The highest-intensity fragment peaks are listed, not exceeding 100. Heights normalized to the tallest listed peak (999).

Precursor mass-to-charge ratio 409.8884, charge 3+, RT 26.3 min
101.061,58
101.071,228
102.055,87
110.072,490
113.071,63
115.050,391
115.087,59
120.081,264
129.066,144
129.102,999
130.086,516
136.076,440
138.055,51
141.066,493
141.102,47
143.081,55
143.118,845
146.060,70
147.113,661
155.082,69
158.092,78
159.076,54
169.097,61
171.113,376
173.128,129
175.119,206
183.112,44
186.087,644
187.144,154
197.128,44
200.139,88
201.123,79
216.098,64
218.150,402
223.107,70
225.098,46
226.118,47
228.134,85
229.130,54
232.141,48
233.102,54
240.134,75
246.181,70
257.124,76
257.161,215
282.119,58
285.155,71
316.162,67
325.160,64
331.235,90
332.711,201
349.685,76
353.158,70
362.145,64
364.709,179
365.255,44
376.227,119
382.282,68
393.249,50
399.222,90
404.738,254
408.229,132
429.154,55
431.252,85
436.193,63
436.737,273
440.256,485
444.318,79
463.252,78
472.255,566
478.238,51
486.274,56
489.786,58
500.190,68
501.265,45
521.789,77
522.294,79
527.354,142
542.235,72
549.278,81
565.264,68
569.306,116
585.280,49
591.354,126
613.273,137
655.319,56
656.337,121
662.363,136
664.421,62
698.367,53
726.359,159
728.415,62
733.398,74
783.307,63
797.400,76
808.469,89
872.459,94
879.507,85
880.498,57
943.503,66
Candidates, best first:
1) GGAVAGSHM[Oxidation]LLAK	0.99
Formula: C52H90N16O16S
Monoisotopic mass: 1226.6441 Da
Share of listed intensity explained: 55%
Residues the ladder does not order: none
Peak assignments: y1-H2O+ (129.10) | y1+ (147.11) | b3+ (186.09) | y9++ (472.26) | y1-NH3+ (130.09) | immonium H (110.07) | y9-CH4SO++ (440.26) | y2+ (218.15) | b2+ (115.05) | y8++ (436.74) | y8-CH4SO++ (404.74) | a4+ (257.16) | y6-CH4SO++ (332.71) | y6++ (364.71) | y5-CH4SO+ (527.35) | y7++ (408.23) | y5+ (591.35) | y7-CH4SO++ (376.23) | y8+ (872.46) | y7-H2O++ (399.22) | y3+ (331.24) | y8-CH4SO+ (808.47) | y2-H2O+ (200.14) | y9-CH4SO+ (879.51) | internal GAV (228.13) | y2-NH3+ (201.12) | y4+ (444.32) | y10++ iso1 (522.29) | a3+ (158.09) | y9-H2O++ (463.25) | y10++ (521.79) | b4+ (285.16) | internal AGSH (353.16) | y9+ (943.50) | internal AGS (216.10) | y6+ (728.42) | internal GSH (282.12) | internal GSHM[Oxidation] (429.15)

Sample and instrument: The sample under study is from Drosophila melanogaster. The peptides come from proteins digested with trypsin. Setup: Q Exactive, HCD.